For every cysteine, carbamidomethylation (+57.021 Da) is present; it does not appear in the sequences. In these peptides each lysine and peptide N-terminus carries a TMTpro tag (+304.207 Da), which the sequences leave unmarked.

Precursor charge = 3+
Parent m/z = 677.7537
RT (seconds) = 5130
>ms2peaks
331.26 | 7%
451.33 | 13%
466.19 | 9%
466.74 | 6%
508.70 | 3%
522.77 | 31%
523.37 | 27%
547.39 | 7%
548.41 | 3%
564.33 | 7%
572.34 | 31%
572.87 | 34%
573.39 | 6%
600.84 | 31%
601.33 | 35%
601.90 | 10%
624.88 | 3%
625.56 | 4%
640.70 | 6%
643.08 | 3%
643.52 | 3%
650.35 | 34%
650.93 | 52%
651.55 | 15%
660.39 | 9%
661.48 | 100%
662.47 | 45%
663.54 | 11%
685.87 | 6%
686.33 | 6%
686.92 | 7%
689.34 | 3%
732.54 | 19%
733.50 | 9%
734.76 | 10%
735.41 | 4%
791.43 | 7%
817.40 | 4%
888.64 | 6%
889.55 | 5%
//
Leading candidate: DVAVQNLVGVAPLK
P(correct): 99%
Modifications: only the fixed ones
Formula: C80[13C]14H161N19[15N]4O25
Theoretical neutral mass: 2030.2385 Da
Error: +0.4 ppm
Intensity explained: 61%
Bond coverage: 10 of 13
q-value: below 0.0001
Stretches of unproven order: D1-V4
Peaks accounted for: y3 = 661.48, y3 isotope = 662.47, b9^2+ = 601.33, b10^2+ = 650.35, b8^2+ or b3-H2O = 572.34, b7^2+ = 522.77, y4 = 732.54, y1 = 451.33, b12^2+ = 734.76, b6^2+ = 466.19, y4 isotope = 733.50, y3^2+ = 331.26, y2-NH3 = 547.39, y2 = 564.33, y6 = 888.64, b11^2+ = 685.87, y6 isotope = 889.55, b5 = 817.40, y3-H2O = 643.52, y2-NH3 isotope = 548.41, b4 = 689.34

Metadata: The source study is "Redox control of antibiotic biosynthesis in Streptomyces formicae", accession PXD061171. Species: Streptomyces formicae. The sample: material: whole-cell biomass; medium: SFM agar; time: 5 days growth. Proteins were cut into peptides with trypsin. The measurements used Orbitrap Eclipse as the mass spectrometer and CID for fragmentation. Fragment m/z values are accurate only to about 0.5.